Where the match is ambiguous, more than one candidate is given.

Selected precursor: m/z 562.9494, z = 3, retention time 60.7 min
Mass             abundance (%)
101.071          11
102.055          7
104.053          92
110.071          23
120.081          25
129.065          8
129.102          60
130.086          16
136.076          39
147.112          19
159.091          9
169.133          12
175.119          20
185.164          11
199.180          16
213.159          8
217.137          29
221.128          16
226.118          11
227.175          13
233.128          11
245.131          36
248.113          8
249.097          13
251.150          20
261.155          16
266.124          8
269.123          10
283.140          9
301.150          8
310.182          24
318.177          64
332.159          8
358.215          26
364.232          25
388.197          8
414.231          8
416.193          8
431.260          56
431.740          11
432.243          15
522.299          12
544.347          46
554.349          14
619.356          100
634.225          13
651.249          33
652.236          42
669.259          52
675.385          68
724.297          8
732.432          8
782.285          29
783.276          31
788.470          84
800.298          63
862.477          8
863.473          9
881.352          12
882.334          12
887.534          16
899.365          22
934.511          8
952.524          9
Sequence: QHSNSN(+0.98)MVIMLIGNK [fair]; else QHSN(+0.98)SNMVIMLIGNK [speculative]
Protein match: Ras-related protein Rab-2A (RAB2A, P61019) | Location: 106-120 | Organism: Homo sapiens
Fragment assignments, assuming the first:
  101.071 a1
  104.053 immonium M
  110.071 immonium H
  129.102 y1-18
  130.086 y1-17
  147.112 y1
  185.164 int(VI-28)
  199.180 int(LI-28)
  213.159 int(VI)
  217.137 int(IM-28)
  227.175 int(LI)
  245.131 int(IM)
  248.113 b2-18
  249.097 b2-17
  261.155 y2
  266.124 b2
  301.150 y3-17
  318.177 y3
  358.215 int(IML)
  414.231 y4-17
  431.260 y4
  544.347 y5
  651.249 b6-18
  652.236 b6-17
  669.259 b6
  675.385 y6
  782.285 b7-18
  783.276 b7-17
  788.470 y7
  800.298 b7
  881.352 b8-18
  882.334 b8-17
  887.534 y8
  899.365 b8

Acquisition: The origin of the sample is Homo sapiens. The sample: material: ejaculated spermatozoa. Enzyme: trypsin. Note that fragmentation was by HCD.